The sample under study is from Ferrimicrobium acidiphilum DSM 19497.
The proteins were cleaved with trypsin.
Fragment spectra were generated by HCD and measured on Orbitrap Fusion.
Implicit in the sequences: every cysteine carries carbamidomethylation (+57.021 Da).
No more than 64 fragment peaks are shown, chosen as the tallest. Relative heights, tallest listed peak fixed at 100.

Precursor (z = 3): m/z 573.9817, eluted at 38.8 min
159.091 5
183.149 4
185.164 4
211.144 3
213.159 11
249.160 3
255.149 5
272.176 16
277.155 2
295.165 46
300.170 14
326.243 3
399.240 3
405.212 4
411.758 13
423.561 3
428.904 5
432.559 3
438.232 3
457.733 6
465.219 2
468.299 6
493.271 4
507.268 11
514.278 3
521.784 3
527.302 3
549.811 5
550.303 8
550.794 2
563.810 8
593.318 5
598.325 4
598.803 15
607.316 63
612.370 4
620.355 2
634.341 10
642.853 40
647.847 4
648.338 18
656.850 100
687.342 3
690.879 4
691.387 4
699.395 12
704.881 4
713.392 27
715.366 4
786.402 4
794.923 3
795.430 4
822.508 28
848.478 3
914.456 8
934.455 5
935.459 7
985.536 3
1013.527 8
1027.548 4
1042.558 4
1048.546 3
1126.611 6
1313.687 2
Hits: {"WLVQALHGHGNVIYL": "confident, 98%"}
PTMs: none; Calculated monoisotopic mass: 1718.9257 Da; Share of listed intensity explained: 56%; Bond coverage: 9 of 14; Protein: Periplasmic binding protein domain-containing protein (FEAC_28220, A0A0D8FQN3); Protein positions: 189-203; Protein's organism: Ferrimicrobium acidiphilum; Neutral mass: 1718.923 Da
Ion assignments: 295.165 = y2; 300.170 = b2; 399.240 = b3; 527.302 = b4; 848.478 = b7; 1042.558 = b9; 521.784 = b9²⁺; 607.316 = b11²⁺; 656.850 = b12²⁺; 713.392 = b13²⁺; 794.923 = b14²⁺; 277.155 = y2-H2O; 598.803 = b11-NH3²⁺; 647.847 = b12-H2O²⁺; 648.338 = b12-NH3²⁺; 704.881 = b13-NH3²⁺; 272.176 = a2; 185.164 = internal LV-CO; 213.159 = internal LV; 159.091 = immonium W; 795.430 = b14²⁺ isotope